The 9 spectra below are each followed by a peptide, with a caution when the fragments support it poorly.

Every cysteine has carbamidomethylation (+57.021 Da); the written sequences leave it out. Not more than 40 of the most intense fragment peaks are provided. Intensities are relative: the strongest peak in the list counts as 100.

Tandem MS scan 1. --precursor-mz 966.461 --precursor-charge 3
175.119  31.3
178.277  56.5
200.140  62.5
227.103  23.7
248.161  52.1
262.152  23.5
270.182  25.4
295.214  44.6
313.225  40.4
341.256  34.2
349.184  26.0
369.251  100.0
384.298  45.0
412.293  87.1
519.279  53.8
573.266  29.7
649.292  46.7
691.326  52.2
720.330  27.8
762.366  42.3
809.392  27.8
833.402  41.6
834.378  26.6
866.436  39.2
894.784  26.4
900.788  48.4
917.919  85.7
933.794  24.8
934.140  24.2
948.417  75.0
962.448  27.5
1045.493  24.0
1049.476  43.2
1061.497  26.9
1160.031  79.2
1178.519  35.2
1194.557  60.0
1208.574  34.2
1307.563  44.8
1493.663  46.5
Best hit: AKLVPS[Phospho]QEETKLSVEESEAAGDGVDTK 65%; else AKLVPSQEET[Phospho]KLSVEESEAAGDGVDTK 25%; else AKLVPSQEETKLS[Phospho]VEESEAAGDGVDTK 5%
Same sequence; the site is what is uncertain.
Fragment annotation, assuming the first: 248.161 [y2+ +TK] | 519.279 [y5+ +GVD] | 691.326 [y7+ +GD] | 762.366 [y8+ +A] | 833.402 [y9+ +A] | 962.448 [y10+ +E] | 1049.476 [y11+ +S] | 1178.519 [y12+ +E] | 1307.563 [y13+ +E] | 1493.663 [y15+ +SV] | 200.140 [b2+ +AK] | 313.225 [b3+ +L] | 412.293 [b4+ +V] | 1194.557 [y23-H3PO4++] | 295.214 [b3-H2O+] | 573.266 [b10-H2O++] | 384.298 [a4+] | 341.256 [int. KLV]

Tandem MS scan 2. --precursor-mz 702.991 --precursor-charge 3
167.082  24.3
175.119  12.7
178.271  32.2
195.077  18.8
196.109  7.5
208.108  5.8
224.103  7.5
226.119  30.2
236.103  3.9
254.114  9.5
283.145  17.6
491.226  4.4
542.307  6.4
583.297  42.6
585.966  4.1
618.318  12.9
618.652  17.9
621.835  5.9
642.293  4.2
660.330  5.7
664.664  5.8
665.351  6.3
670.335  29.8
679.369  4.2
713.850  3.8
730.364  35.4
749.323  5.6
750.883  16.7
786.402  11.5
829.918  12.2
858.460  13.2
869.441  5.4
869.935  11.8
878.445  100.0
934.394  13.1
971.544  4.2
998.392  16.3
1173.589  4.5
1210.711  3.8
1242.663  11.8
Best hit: SS[Phospho]PPSAGNSPSSLKFPSSHR 80%; else S[Phospho]SPPSAGNSPSSLKFPSSHR 15%
Same sequence; the site is what is uncertain.
Fragment annotation, assuming the first: 175.119 [y1+ +R] | 583.297 [y5+] | 730.364 [y6+ +F] | 858.460 [y7+ +K] | 971.544 [y8+ +L] | 1242.663 [y11+ +PSS] | 621.835 [y11++] | 665.351 [y12++ +S] | 750.883 [y14++ +GN] | 786.402 [y15++ +A] | 829.918 [y16++ +S] | 878.445 [y17++ +P] | 585.966 [y17+++] | 618.318 [y18+++ +P] | 283.145 [y5-H2O++] | 869.441 [y17-H2O++] | 869.935 [y17-NH3++] | 254.114 [b3-H3PO4+] | 713.850 [b15-H3PO4++] | 670.335 [precursor-H3PO4+++] | 618.652 [y18+++ M+1]

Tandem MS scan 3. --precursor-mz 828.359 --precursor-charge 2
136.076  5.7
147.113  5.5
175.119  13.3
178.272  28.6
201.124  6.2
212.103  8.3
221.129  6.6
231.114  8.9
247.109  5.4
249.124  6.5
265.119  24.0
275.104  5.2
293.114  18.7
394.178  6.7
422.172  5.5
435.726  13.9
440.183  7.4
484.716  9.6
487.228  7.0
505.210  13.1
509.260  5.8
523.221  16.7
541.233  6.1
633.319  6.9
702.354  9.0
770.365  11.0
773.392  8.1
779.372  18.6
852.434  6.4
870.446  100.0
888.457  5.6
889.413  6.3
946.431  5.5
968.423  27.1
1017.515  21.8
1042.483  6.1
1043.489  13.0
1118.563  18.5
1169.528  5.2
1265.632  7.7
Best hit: EYFTFPASKS[Phospho]QDR 90%; else EYFTFPAS[Phospho]KSQDR 10%
Same sequence; the site is what is uncertain.
Bonds covered: 5 of 12
Fragment annotation, assuming the first: 175.119 [y1+ +R] | 968.423 [y8+] | 484.716 [y8++] | 293.114 [b2+ +EY] | 440.183 [b3+ +F] | 541.233 [b4+ +T] | 487.228 [y4-H3PO4+] | 702.354 [y6-H3PO4+] | 773.392 [y7-H3PO4+] | 870.446 [y8-H3PO4+] | 435.726 [y8-H3PO4++] | 1017.515 [y9-H3PO4+] | 509.260 [y9-H3PO4++] | 1118.563 [y10-H3PO4+] | 1265.632 [y11-H3PO4+] | 633.319 [y11-H3PO4++] | 275.104 [b2-H2O+] | 422.172 [b3-H2O+] | 523.221 [b4-H2O+] | 265.119 [a2+] | 779.372 [precursor-H3PO4++] | 221.129 [int. FT-CO] | 231.114 [int. FT-H2O] | 249.124 [int. FT] | 136.076 [immonium Y]

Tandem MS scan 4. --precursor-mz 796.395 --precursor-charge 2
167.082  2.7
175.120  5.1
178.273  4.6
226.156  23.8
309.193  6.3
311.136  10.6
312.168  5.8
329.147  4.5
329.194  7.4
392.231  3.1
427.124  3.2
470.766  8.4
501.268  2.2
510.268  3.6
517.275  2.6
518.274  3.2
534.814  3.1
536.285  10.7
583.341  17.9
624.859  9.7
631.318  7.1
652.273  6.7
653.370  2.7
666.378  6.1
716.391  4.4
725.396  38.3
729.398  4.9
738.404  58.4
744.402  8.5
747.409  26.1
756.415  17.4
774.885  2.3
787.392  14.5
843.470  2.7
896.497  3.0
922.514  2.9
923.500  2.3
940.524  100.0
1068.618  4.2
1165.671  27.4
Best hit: SGTT[Phospho]PKPVINSTPGR 90%; else S[Phospho]GTTPKPVINSTPGR 5%
Same sequence; the site is what is uncertain.
Bonds covered: 9 of 14
Fragment annotation, assuming the first: 175.120 [y1+ +R] | 329.194 [y3+ +PG] | 517.275 [y5+ +ST] | 631.318 [y6+ +N] | 744.402 [y7+ +I] | 843.470 [y8+ +V] | 940.524 [y9+ +P] | 470.766 [y9++] | 1068.618 [y10+ +K] | 534.814 [y10++] | 1165.671 [y11+ +P] | 583.341 [y11++] | 427.124 [b4+] | 652.273 [b6+ +PK] | 312.168 [y3-NH3+] | 922.514 [y9-H2O+] | 923.500 [y9-NH3+] | 624.859 [y12-H3PO4++] | 329.147 [b4-H3PO4+] | 747.409 [precursor-H3PO4++] | 787.392 [precursor-H2O++] | 226.156 [int. PK]

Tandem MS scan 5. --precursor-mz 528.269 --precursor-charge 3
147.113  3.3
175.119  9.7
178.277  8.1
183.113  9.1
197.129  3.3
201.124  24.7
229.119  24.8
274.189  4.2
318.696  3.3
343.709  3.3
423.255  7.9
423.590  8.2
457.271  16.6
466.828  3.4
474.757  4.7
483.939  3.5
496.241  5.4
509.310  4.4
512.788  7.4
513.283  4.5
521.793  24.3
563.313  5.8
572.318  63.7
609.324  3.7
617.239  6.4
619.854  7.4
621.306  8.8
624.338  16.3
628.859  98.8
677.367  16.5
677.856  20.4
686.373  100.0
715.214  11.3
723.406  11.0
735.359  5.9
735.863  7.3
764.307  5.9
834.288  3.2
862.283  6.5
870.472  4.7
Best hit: LDLTENLTGS[Phospho]KRR 60%; else LDLTENLT[Phospho]GSKRR 35%
Same sequence; the site is what is uncertain.
Fragment annotation, assuming the first: 175.119 [y1+ +R] | 621.306 [y10++] | 735.359 [y12++ +DL] | 229.119 [b2+ +LD] | 343.709 [y6-H3PO4++] | 457.271 [y8-H3PO4++] | 521.793 [y9-H3PO4++] | 572.318 [y10-H3PO4++] | 628.859 [y11-H3PO4++] | 686.373 [y12-H3PO4++] | 201.124 [a2+] | 735.863 [y12++ M+1]

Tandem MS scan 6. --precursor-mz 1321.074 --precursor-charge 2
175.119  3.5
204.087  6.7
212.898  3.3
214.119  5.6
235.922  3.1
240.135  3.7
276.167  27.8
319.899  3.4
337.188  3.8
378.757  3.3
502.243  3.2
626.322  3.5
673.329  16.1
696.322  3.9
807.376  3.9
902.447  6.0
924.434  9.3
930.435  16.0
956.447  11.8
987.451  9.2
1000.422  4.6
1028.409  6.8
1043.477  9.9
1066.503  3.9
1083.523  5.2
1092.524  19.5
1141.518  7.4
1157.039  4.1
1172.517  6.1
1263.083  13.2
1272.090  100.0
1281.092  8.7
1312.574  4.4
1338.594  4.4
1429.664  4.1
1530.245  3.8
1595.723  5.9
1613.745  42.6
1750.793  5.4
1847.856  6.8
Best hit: unassigned

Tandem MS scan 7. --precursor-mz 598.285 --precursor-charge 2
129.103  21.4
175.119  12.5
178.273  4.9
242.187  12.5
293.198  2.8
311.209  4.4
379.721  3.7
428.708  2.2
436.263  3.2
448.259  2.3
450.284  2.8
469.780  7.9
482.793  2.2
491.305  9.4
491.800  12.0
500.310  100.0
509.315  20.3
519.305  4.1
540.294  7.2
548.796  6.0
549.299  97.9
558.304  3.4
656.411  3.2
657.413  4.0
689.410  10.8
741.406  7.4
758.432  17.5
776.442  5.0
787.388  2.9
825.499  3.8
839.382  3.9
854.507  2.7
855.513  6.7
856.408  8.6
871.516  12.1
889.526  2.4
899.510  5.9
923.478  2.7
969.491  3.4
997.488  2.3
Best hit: KLS[Phospho]KFGS[Phospho]IR 99%
Bonds covered: 3 of 8
Fragment annotation: 175.119 [y1+ +R] | 787.388 [y6+] | 242.187 [b2+ +KL] | 689.410 [y6-H3PO4+] | 856.408 [y7-H3PO4+] | 428.708 [y7-H3PO4++] | 969.491 [y8-H3PO4+] | 311.209 [b3-H3PO4+] | 923.478 [b8-H3PO4+] | 549.299 [precursor-H3PO4++]

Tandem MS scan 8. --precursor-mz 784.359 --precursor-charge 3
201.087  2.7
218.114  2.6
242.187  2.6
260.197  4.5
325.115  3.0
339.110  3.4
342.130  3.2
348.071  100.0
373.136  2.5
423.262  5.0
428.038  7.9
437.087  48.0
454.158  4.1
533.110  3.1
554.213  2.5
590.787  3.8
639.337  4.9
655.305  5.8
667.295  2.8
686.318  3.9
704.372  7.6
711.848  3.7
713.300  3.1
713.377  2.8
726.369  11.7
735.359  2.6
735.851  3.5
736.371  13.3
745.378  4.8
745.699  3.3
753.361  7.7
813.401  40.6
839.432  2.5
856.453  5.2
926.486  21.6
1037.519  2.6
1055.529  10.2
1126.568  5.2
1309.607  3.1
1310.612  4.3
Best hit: LKKDNQESS[Phospho]DAELSSSEYIK 65%; else LKKDNQES[Phospho]SDAELSSSEYIK 35%
Same sequence; the site is what is uncertain.
Fragment annotation, assuming the first: 260.197 [y2+ +IK] | 423.262 [y3+ +Y] | 639.337 [y5+ +SE] | 726.369 [y6+ +S] | 813.401 [y7+ +S] | 926.486 [y8+ +L] | 1055.529 [y9+ +E] | 1126.568 [y10+ +A] | 242.187 [b2+ +LK] | 856.453 [b7+] | 713.300 [b12++] | 1037.519 [y9-H2O+] | 1310.612 [y12-H3PO4+] | 839.432 [b7-NH3+]

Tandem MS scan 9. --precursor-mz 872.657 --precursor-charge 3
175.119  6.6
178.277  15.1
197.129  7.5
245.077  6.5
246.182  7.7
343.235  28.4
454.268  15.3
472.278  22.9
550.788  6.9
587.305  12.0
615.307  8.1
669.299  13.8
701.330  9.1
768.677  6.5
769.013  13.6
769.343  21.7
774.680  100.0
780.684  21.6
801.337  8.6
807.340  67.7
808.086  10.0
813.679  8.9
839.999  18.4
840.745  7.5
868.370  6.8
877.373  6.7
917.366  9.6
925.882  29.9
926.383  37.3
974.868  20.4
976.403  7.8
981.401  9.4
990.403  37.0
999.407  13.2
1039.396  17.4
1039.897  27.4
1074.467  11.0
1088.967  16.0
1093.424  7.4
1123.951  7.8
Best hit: none found

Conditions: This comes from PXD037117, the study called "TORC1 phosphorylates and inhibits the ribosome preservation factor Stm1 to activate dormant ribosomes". Species in the dataset: Saccharomyces cerevisiae and Homo sapiens. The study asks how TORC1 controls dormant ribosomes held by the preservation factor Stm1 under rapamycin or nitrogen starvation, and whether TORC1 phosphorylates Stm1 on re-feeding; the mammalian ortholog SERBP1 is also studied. Measured on Orbitrap Fusion Lumos.